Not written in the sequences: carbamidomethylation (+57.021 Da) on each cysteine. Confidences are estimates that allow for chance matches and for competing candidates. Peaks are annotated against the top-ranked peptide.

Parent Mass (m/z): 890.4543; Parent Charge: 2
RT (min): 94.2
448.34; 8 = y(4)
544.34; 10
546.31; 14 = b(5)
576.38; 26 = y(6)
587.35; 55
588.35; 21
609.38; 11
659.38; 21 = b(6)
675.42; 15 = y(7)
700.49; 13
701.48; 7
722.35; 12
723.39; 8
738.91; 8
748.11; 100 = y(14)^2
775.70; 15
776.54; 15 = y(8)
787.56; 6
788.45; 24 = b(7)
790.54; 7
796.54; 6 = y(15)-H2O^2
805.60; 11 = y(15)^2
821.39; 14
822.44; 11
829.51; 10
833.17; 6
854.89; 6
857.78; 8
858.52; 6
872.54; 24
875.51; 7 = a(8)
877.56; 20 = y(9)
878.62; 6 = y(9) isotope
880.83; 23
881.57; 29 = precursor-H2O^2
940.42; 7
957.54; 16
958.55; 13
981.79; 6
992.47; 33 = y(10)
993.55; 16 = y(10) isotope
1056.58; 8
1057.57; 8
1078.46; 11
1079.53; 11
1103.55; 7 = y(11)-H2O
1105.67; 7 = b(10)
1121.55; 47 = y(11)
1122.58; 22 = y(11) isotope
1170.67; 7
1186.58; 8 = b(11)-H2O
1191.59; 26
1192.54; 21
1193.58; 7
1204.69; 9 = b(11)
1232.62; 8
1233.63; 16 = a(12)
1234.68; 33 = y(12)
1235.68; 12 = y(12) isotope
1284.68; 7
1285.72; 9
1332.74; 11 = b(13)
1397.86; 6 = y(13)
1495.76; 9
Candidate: IGDPYLEDTTVGATISK, 0.99
Modifications: none
Chemical formula: C78H126N18O29
Error: +0.1 ppm
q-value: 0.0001
Order not shown by the fragments: I1-G2, G12-A13, T14-K17

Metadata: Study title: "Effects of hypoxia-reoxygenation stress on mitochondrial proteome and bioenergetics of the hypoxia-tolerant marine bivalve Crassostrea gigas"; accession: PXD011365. Species: Magallana gigas. Sample conditions: material: gill mitochondria; extract: phosphoprotein-enriched mitochondrial proteins. Cleavage enzyme: trypsin. These are CID spectra. Expect fragment mass errors of up to 0.5 m/z.